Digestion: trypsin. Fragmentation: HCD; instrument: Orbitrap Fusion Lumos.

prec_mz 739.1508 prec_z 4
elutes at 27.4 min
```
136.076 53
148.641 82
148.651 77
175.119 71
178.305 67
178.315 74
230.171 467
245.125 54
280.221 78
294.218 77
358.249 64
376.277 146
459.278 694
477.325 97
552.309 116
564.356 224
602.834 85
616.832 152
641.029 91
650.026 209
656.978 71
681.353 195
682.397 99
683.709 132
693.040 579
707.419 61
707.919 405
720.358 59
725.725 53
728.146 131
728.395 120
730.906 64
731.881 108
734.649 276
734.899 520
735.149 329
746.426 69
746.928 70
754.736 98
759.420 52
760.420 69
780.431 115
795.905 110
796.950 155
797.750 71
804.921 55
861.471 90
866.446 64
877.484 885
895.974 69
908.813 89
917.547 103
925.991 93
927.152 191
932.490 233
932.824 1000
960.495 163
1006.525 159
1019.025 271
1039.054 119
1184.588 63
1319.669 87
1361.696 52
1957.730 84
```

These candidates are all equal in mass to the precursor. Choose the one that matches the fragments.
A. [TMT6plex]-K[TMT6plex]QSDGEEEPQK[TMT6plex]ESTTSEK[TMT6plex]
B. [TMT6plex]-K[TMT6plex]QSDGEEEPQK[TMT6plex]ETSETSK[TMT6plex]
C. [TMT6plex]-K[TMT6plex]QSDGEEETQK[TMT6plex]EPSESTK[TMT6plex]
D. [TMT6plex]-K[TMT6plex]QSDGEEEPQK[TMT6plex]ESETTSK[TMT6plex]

Choice C ([TMT6plex]-K[TMT6plex]QSDGEEETQK[TMT6plex]EPSESTK[TMT6plex]).

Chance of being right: 0.99
Matched peaks: 230.171 (whole tag), 294.218 (b1^2), 358.249 (b2^2), 376.277 (y1), 459.278 (b4^2), 477.325 (y2), 552.309 (b6^2), 564.356 (y3), 616.832 (b7^2), 650.026 (b11^3), 681.353 (b8^2), 682.397 (y8^2), 693.040 (b12^3), 731.881 (b9^2), 734.649 (precursor-H2O^4), 734.899 (precursor-NH3^4), 735.149 (precursor-NH3^4 isotope), 746.426 (y9^2), 746.928 (y9^2 isotope), 780.431 (y5), 795.905 (b10^2), 796.950 (y10^2), 861.471 (y11^2), 877.484 (y6), 917.547 (b4), 925.991 (y12^2), 1006.525 (y7), 1019.025 (y14^2), 1039.054 (b12^2), 1361.696 (b8)